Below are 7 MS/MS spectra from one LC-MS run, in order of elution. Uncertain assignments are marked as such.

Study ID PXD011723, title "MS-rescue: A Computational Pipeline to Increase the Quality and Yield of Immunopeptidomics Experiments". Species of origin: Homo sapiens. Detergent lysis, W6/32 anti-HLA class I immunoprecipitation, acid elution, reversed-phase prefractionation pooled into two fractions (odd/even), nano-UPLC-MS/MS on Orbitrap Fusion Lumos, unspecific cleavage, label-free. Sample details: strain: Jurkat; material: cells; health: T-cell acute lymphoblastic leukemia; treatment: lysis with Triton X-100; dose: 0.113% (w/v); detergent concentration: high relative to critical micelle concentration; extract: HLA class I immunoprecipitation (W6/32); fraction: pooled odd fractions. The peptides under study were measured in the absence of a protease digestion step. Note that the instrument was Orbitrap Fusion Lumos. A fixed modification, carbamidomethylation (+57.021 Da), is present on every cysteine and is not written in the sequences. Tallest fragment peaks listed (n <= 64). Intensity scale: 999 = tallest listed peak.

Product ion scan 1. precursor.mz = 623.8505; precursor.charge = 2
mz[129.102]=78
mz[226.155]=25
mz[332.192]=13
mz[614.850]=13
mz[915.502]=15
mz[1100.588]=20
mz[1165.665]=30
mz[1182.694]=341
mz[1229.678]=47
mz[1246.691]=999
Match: RM(ox)KLPSSVGQK
Certainty: 60%
Other contenders: anything else - 40%
Peak annotations:
y(1)-H2O 129.102
y(3) 332.192
parent-H2O²⁺ 614.850
b(8) 915.502
b(10) 1100.588
parent 1246.691

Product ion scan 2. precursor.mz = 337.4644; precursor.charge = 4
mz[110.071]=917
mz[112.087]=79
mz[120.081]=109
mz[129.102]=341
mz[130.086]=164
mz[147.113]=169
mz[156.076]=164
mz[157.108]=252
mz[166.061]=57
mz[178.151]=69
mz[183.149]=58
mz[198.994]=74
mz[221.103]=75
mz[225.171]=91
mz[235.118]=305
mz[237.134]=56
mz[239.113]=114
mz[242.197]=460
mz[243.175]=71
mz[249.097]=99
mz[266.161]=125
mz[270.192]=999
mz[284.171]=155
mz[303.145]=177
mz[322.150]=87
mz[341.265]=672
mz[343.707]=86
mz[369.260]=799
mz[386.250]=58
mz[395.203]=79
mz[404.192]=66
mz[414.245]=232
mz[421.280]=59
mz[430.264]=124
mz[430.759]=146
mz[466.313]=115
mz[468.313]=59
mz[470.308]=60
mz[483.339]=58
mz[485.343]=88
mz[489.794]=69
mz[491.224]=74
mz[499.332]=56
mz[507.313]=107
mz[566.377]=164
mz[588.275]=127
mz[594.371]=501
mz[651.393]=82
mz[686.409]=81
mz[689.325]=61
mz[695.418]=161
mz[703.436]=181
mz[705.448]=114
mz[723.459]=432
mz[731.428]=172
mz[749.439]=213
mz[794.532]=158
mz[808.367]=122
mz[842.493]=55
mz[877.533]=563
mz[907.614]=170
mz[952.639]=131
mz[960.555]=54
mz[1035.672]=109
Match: RLVTPRVLQHK
Certainty: 99%
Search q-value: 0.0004
Peak annotations:
Imm-H 110.071
Imm-R-NH3 112.087
y(1)-H2O 129.102
y(1)-NH3 130.086
y(1) 147.113
a(2) 242.197
y(2)-H2O 266.161
b(2) 270.192
y(2) 284.171
a(3) 341.265
b(3) 369.260
y(3)-NH3 395.203
y(7)-NH3²⁺ 430.759
int. PRVL 466.313
b(8)²⁺ 468.313
b(4) 470.308
y(8)²⁺ 489.794
int. PRVLQ 594.371
b(6)-H2O 705.448
b(6) 723.459
int. PRVLQH 731.428
y(7) 877.533

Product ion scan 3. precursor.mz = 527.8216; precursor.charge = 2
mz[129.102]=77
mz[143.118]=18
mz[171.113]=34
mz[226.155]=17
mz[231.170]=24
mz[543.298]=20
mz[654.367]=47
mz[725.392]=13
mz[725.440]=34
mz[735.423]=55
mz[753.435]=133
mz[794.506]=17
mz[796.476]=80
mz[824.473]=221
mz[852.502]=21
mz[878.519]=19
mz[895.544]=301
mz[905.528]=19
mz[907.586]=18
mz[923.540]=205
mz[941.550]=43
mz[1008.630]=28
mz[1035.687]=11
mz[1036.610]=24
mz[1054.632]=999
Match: RPNGTKVAVL
Certainty: 90%
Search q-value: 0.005
Peak annotations:
y(2) 231.170
b(6) 654.367
a(7) 725.440
b(7)-H2O 735.423
b(7) 753.435
a(8) 796.476
b(8) 824.473
a(9) 895.544
b(9)-H2O 905.528
b(9) 923.540
parent 1054.632

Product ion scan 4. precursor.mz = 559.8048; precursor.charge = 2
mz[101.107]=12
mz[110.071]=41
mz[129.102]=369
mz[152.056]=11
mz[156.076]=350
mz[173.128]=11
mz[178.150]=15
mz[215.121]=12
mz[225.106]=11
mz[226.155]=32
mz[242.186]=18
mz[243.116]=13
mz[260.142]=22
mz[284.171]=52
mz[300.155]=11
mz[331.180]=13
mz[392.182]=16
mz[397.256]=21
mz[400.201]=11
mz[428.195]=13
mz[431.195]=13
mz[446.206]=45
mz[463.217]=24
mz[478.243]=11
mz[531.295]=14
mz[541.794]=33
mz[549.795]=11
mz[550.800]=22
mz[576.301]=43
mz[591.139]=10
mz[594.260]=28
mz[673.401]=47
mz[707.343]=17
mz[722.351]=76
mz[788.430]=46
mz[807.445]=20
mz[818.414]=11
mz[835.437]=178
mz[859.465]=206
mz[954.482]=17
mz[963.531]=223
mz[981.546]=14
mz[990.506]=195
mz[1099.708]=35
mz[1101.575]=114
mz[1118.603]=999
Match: KMADIYLKH
Certainty: 99%
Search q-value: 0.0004
Peak annotations:
a(1) 101.107
Imm-H 110.071
y(1) 156.076
int. LK 242.186
b(2)-NH3 243.116
b(2) 260.142
y(2) 284.171
int. ADI 300.155
b(3) 331.180
int. DIY 392.182
y(3) 397.256
b(4)-H2O 428.195
int. MADI 431.195
b(4) 446.206
int. ADIY 463.217
parent-H2O²⁺ 550.800
y(5) 673.401
b(6) 722.351
y(6) 788.430
a(7) 807.445
b(7)-NH3 818.414
b(7) 835.437
y(7) 859.465
b(8) 963.531
y(8) 990.506
parent 1118.603

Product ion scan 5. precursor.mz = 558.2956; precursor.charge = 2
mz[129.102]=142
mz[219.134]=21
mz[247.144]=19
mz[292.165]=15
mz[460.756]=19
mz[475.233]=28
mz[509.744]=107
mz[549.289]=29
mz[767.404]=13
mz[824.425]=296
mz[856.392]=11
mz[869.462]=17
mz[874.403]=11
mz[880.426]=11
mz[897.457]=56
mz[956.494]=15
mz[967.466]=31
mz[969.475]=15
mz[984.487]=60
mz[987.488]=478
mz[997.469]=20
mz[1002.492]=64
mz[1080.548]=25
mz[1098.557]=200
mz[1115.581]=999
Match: KYGTRYGASL
Certainty: 99%
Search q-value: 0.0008
Peak annotations:
y(2) 219.134
b(2) 292.165
parent-H2O²⁺ 549.289
y(7) 767.404
y(8) 824.425
a(8) 869.462
b(8)-NH3 880.426
b(8) 897.457
a(9) 956.494
b(9)-NH3 967.466
y(9)-H2O 969.475
b(9) 984.487
y(9) 987.488
parent 1115.581

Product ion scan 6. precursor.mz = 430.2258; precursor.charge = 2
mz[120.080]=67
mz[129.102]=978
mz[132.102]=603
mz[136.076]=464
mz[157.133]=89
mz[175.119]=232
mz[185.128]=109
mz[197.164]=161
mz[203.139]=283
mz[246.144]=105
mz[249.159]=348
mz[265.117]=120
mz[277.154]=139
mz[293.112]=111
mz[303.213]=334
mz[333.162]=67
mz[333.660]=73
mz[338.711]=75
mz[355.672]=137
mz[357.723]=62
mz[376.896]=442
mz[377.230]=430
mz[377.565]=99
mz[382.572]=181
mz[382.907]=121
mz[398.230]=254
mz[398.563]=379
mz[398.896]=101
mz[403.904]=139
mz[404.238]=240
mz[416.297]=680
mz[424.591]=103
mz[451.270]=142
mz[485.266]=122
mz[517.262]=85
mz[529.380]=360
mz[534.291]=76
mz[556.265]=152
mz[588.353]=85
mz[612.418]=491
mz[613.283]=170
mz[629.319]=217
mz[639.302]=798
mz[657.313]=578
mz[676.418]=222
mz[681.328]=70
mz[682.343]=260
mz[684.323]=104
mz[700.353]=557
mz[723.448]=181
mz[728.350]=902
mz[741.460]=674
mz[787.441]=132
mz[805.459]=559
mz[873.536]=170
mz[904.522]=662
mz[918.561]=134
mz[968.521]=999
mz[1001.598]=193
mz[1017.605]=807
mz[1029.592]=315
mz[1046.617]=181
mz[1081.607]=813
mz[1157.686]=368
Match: GPRGMGTAL
Certainty: 90%
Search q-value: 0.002
Peak annotations:
y(1) 132.102
y(2)-H2O 185.128
y(2) 203.139
b(8)-H2O²⁺ 355.672
b(6) 556.265
a(7) 629.319
b(7)-H2O 639.302
b(7) 657.313
a(8) 700.353
b(8) 728.350

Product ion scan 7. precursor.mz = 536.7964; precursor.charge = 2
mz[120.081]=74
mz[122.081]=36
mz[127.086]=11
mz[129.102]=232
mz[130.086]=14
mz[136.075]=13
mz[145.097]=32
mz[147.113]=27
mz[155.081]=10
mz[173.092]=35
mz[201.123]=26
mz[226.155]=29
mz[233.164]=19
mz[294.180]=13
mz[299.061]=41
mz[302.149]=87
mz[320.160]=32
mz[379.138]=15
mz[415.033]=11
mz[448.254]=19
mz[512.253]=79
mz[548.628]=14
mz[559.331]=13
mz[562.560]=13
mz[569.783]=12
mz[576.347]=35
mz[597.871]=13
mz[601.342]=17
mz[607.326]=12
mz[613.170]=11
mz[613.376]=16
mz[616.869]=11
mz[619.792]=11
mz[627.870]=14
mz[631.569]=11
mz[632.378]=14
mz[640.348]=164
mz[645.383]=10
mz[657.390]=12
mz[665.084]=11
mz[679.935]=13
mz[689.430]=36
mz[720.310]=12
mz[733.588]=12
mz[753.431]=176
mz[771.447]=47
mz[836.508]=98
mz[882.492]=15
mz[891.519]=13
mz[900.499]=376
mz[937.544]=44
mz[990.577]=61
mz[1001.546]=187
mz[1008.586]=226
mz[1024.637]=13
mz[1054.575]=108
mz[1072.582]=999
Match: ATFIKAM(ox)FK
Certainty: 99%
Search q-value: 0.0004
Peak annotations:
Imm-F 120.081
y(1)-H2O 129.102
y(1)-NH3 130.086
a(2) 145.097
y(1) 147.113
b(2)-H2O 155.081
b(2) 173.092
y(2) 294.180
b(3)-H2O 302.149
b(3) 320.160
y(4)-CH4SO 448.254
y(4) 512.253
y(5)-CH4SO 576.347
b(6) 632.378
y(5) 640.348
y(6)-CH4SO 689.430
y(6) 753.431
y(7) 900.499
y(8)-CH4SO 937.544
y(8) 1001.546
parent 1072.582